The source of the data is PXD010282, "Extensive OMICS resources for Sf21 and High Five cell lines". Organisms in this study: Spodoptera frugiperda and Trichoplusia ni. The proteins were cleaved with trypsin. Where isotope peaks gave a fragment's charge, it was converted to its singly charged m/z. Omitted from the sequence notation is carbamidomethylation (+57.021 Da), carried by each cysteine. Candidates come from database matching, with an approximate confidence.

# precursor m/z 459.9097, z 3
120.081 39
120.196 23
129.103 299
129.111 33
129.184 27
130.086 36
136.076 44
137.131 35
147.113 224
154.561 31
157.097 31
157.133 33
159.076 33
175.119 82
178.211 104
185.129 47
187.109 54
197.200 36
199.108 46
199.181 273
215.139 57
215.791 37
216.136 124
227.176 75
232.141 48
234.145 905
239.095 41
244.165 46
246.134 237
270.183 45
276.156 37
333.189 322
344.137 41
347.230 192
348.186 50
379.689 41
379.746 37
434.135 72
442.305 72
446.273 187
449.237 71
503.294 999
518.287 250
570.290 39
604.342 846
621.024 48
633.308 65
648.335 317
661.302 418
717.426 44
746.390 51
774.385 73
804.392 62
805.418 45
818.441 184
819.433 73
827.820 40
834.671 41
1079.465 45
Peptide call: KVTDGCITGLTGR
P(correct): 99%
Modified residues: only the fixed ones
Formula: C56H100N18O20S
Calculated mass: 1376.7082 Da
Share of listed intensity explained: 40%
Bonds covered: 7 of 12
Taxon: Trichoplusia ni
Residues whose order the peaks leave open: K1-C6
Ion assignments: 175.12 is y1, 232.14 is y2, 333.19 is y3, 446.27 is y4, 503.29 is y5, 604.34 is y6, 717.43 is y7, 661.30 is b6, 774.39 is b7, 746.39 is a7, 434.14 is internal TDGC